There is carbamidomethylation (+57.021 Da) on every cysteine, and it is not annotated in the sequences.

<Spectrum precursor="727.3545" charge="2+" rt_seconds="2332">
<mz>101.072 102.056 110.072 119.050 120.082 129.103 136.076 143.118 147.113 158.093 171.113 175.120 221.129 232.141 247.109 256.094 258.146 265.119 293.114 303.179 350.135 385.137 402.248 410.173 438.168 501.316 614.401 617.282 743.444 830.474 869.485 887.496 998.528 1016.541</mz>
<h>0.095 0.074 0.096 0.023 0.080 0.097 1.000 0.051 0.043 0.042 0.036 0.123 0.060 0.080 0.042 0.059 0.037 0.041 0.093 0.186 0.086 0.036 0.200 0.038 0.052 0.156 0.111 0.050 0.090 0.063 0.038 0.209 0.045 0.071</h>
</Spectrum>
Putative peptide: [-17.0265]-QYYEGSEIVVAGR
P(correct): 0.99
Calculated monoisotopic mass: 1452.6885 Da
Matched intensity: 84%
Protein match: Inter-alpha-trypsin inhibitor heavy chain H1 (ITIH1, A0A9L0S1S1)
Protein positions: 501-513
Measured neutral mass: 1452.694 Da
Stretches of unproven order: Q1-Y3
Peak identities:
- y1, 175.120
- y2, 232.141
- y3, 303.179
- y4, 402.248
- y5, 501.316
- y6, 614.401
- y7, 743.444
- y8, 830.474
- y9, 887.496
- y10, 1016.541
- b3, 438.168
- y1-NH3, 158.093
- y9-H2O, 869.485
- y10-H2O, 998.528
- a2, 247.109
- a3, 410.173
- int VA-CO, 143.118
- int VA, 171.113
- int YE-CO, 265.119
- int YE, 293.114
- int YEG, 350.135
- immonium Q, 101.072
- immonium E, 102.056
- immonium Y, 136.076

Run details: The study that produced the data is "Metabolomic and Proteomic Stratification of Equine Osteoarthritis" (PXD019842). The specimen is from Equus caballus. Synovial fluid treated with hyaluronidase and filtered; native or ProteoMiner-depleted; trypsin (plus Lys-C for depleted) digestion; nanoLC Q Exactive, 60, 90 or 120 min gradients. Sample conditions: material: synovial fluid; extract: native (no depletion). Protease used: trypsin. Mass spectrometer used: Q Exactive.